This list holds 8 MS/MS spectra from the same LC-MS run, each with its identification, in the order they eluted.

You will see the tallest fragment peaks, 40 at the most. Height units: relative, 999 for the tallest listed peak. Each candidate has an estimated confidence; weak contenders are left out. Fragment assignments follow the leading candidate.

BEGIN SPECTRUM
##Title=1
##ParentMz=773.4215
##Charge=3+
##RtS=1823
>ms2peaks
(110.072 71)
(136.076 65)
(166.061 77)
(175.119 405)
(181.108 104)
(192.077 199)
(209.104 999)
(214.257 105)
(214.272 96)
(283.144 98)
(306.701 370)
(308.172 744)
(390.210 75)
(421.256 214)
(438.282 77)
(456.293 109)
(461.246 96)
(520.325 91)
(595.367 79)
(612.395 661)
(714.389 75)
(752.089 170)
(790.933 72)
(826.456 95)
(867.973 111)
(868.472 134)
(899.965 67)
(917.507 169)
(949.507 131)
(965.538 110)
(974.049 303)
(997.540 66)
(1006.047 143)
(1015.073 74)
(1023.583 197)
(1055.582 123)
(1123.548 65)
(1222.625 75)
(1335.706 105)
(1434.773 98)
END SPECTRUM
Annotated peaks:
b2 209.104
b3 308.172
y5 612.395
y1 175.119
y5++ 306.701
y18-CH4SO++ 974.049
b4 421.256
y19-CH4SO++ 1023.583
prec-CH4SO+++ 752.089
y17-CH4SO++ 917.507
y18++ 1006.047
y16-CH4SO++ 13C 868.472
y17++ 949.507
y19++ 1055.582
y16-CH4SO++ 867.973
a2 181.108
y15++ 826.456
b5 520.325
y5-NH3 595.367
internal PALR 438.282
y14++ 790.933
H immonium 110.072
y16++ 899.965
y18-NH3++ 997.540
Likeliest peptide: AHVIVM(+15.99)AATNRPNSIDPALRR, probability 0.90

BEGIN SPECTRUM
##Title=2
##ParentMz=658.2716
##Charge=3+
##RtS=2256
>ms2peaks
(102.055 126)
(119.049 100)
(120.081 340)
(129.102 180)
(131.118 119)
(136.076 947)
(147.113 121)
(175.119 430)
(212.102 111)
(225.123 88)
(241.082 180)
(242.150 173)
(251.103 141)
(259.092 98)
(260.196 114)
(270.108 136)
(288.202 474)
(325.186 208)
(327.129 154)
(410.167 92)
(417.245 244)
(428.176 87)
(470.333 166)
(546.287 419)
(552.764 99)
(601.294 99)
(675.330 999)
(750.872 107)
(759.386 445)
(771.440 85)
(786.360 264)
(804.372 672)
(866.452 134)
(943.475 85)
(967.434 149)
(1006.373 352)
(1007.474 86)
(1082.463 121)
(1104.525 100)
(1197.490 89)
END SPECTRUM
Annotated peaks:
y5 675.330
Y immonium 136.076
y6 804.372
y2 288.202
y1 175.119
y4 546.287
b10 1006.373
F immonium 120.081
y6-H2O 786.360
y3 417.245
internal EE-H2O 241.082
b4 327.129
y7 967.434
internal PGD 270.108
E immonium 102.055
y8 1082.463
b3 212.102
internal EE 259.092
b5-H2O 410.167
y9 1197.490
b5 428.176
Likeliest peptide: GPGDTSNFDDYEEEEIR, probability 0.99

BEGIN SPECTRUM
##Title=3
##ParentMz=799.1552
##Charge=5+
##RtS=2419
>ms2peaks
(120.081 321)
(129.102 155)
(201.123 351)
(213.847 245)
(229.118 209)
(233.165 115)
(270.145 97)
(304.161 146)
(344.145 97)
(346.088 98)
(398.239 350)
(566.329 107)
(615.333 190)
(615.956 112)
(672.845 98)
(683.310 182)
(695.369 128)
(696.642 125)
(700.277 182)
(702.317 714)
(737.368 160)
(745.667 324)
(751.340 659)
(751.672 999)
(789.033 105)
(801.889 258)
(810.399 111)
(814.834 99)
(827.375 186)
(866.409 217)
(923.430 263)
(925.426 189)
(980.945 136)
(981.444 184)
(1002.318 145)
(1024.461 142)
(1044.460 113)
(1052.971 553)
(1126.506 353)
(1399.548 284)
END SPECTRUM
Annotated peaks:
y19+++ 13C 751.672
y18+++ 702.317
y19+++ 751.340
y18++ 1052.971
y19++ 1126.506
internal DI-CO 201.123
b4 398.239
F immonium 120.081
b13 1399.548
y15++ 923.430
y13++ 801.889
y14++ 866.409
internal DI 229.118
y10++ 615.333
b9 925.426
y21+++ 827.375
y16++ 13C 981.444
b13++ 700.277
y17+++ 683.310
y12++ 737.368
y2 304.161
y17++ 1024.461
y16++ 980.945
b7 695.369
y18-NH3++ 1044.460
y15+++ 615.956
b8 810.399
b6 566.329
y20+++ 789.033
y11++ 672.845
internal DDD 346.088
internal PAT 270.145
internal DDI 344.145
Likeliest peptide: KPATPAEDDEDDDIDLFGSDNEEEDKEAAQLREER, probability 0.99

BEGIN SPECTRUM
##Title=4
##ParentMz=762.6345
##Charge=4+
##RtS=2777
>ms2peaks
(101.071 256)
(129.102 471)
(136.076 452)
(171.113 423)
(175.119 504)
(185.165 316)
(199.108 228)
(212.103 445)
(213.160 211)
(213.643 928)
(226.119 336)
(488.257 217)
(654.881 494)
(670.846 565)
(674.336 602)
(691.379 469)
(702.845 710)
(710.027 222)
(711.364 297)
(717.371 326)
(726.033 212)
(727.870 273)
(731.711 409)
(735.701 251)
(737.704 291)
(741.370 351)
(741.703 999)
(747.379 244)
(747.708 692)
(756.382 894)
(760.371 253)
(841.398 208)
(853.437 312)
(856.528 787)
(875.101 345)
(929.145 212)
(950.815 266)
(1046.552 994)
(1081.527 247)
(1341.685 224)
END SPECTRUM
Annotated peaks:
y8 1046.552
y11++ 702.845
y5 674.336
y11-CH4SO++ 670.846
y1 175.119
Y immonium 136.076
a2 171.113
Q immonium 101.071
b2 199.108
y4 488.257
y13++ 841.398
Likeliest peptide: TPQVGDRVLVEATYNPNM(+15.99)PFKWNAQR, probability 0.90

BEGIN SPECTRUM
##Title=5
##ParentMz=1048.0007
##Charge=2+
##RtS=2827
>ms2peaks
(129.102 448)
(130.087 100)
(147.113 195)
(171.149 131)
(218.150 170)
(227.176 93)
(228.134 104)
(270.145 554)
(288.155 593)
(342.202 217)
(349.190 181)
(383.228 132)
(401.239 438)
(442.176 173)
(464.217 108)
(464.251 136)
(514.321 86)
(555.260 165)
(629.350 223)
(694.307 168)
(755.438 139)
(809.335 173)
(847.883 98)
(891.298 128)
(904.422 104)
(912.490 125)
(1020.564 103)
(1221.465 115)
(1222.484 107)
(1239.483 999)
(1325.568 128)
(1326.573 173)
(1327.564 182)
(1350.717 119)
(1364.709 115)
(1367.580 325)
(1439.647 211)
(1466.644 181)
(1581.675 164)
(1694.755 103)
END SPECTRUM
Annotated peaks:
y10 1239.483
b3 288.155
b3-H2O 270.145
y1-H2O 129.102
b4 401.239
y11 1367.580
b6 629.350
internal LLD 342.202
y1 147.113
y12 1466.644
y13 1581.675
b4-H2O 383.228
y10-H2O 1221.465
y15++ 904.422
y14 1694.755
y1-NH3 130.087
y14++ 847.883
internal IL 227.176
b5 514.321
Likeliest peptide: SSILLDVKPWDDETDM(+15.99)SK, probability 0.90

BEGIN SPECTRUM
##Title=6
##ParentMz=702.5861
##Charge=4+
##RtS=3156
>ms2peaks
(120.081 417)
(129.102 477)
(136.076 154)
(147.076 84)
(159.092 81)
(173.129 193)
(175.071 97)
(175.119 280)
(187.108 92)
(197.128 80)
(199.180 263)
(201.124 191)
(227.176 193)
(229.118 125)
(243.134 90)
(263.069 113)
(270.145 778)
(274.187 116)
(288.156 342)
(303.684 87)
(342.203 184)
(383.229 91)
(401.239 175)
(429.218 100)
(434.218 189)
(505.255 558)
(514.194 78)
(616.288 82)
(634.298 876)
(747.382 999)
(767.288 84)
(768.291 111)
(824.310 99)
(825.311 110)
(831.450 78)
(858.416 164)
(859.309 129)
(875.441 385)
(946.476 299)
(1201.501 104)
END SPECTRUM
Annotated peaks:
y6 747.382
y5 634.298
b3-H2O 270.145
y4 505.255
y7 875.441
b3 288.156
y8 946.476
y1 175.119
internal IL-CO 199.180
internal SI-CO 173.129
internal IL 227.176
internal SI 201.124
y3 434.218
internal LLD 342.203
b4 401.239
y7-NH3 858.416
internal LD 229.118
y2 274.187
internal DM(+15.99) 263.069
y7-H2O++ 429.218
b2 175.071
b4-H2O 383.229
internal LE 243.134
a2 147.076
y5-H2O 616.288
W immonium 159.092
internal PWDD 514.194
Likeliest peptide: SSILLDVKPWDDETDM(+15.99)AQLEAC(+57.02)VR, probability 0.90

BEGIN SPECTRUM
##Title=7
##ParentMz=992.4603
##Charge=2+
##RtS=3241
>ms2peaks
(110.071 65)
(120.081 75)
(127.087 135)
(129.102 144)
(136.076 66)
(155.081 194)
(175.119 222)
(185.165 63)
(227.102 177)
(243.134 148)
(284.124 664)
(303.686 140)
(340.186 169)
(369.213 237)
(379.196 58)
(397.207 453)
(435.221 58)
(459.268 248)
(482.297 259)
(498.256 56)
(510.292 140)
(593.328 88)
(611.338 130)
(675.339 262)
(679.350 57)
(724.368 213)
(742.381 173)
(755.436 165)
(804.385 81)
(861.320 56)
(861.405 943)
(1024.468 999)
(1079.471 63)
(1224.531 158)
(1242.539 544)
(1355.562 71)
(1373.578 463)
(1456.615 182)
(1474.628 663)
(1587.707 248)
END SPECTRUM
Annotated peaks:
b3 284.124
y12 1474.628
y10 1242.539
y11 1373.578
b4 397.207
a5 482.297
y13 1587.707
a4 369.213
y1 175.119
b7-H2O 724.368
b2 155.081
y12-H2O 1456.615
internal PE 227.102
b7 742.381
internal PEL 340.186
y10-H2O 1224.531
internal EL 243.134
b5 510.292
a2 127.087
b6 611.338
b6-H2O 593.328
y11-H2O 1355.562
Y immonium 136.076
b4-H2O 379.196
Likeliest peptide: GPELLTMW(+15.99)YGESESNVR, probability 0.90

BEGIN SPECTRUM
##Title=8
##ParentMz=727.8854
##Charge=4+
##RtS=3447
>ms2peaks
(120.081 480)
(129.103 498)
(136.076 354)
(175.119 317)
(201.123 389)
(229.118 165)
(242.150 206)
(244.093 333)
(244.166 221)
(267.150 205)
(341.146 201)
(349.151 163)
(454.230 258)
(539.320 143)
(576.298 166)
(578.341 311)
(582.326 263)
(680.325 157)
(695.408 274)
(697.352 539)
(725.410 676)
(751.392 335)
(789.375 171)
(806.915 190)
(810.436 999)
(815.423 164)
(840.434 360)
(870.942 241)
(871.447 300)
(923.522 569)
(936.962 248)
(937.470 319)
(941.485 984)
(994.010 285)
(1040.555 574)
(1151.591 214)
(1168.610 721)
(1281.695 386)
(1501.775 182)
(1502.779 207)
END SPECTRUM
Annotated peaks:
b7 810.436
y8 941.485
y10 1168.610
y6 725.410
y9 1040.555
b8 923.522
b6 697.352
F immonium 120.081
a2 201.123
y11 1281.695
y7 840.434
Y immonium 136.076
y13++ 751.392
internal EN 244.093
y16++ 13C 937.470
y1 175.119
y5 578.341
y15-NH3++ 13C 871.447
internal PENL 454.230
y16++ 936.962
y15-NH3++ 870.942
y10-NH3 1151.591
y13 13C 1502.779
internal IQ 242.150
internal PEN 341.146
y14-NH3++ 806.915
y13 1501.775
y10-NH3++ 576.298
b2 229.118
y14++ 815.423
internal QGY 349.151
b6-NH3 680.325
Likeliest peptide: DLKPENLLIDQQGYIQVTDFGFAKR, probability 0.90; DLKPENLLIDQQGYLQVTDFGFAKR, probability 0.05

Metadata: Recorded for this sample: material: SDS-PAGE gel band of immunoprecipitate; treatment: immunoprecipitation with monoclonal antibody; extract: antibody pull-down, in-gel digest. Proteins were proteolysed with trypsin. Precursor fragmentation: HCD.